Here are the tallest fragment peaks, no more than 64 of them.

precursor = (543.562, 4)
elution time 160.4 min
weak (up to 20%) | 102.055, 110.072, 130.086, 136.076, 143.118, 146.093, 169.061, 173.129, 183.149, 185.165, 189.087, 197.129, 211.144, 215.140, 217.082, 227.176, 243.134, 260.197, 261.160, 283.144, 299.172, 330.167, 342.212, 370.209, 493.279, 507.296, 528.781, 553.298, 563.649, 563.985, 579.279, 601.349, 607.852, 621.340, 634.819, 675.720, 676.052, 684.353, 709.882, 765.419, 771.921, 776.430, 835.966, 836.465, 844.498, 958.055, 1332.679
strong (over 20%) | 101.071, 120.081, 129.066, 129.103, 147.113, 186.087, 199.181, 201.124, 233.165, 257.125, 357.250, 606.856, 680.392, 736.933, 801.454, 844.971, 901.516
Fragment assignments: {"147.113": "y1", "260.197": "y2", "357.250": "y3", "606.856": "y10^2", "680.392": "y11^2", "736.933": "y12^2", "801.454": "y13^2", "844.971": "y14^2", "563.649": "y14^3", "901.516": "y15^2", "601.349": "y15^3", "958.055": "y16^2", "129.066": "b2", "257.125": "b3", "370.209": "b4", "129.103": "y1-H2O", "130.086": "y1-NH3", "835.966": "y14-H2O^2", "836.465": "y14-NH3^2", "553.298": "b6-NH3", "101.071": "a2", "342.212": "a4", "173.129": "internal-LS-CO", "183.149": "internal-IP-CO", "186.087": "internal-GQ", "189.087": "internal-SE-CO", "199.181": "internal-LL-CO", "201.124": "internal-LS", "211.144": "internal-IP", "215.140": "internal-EL-CO", "217.082": "internal-SE", "227.176": "internal-LL", "233.165": "internal-LF-CO", "243.134": "internal-EL", "261.160": "internal-LF", "299.172": "internal-GQL", "330.167": "internal-LSE", "102.055": "imm E", "120.081": "imm F", "563.985": "y14^3 13C"}
Assignment: AGQLLSELFTNRKENIPLK
Confidence: 85%
Competing matches: AGQLISELFTNRKENIPLK (15%)
These differ only by I and L, which have the same mass.
Theoretical neutral mass: 2170.2110 Da | Bonds covered: 11 of 18 | Residues whose order the peaks leave open: A1-G2, T10-I16

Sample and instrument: The specimen is from Homo sapiens. Sample details: method: Q Exactive, LC-MS/MS. The proteins had been digested by trypsin. Fragmentation type: HCD.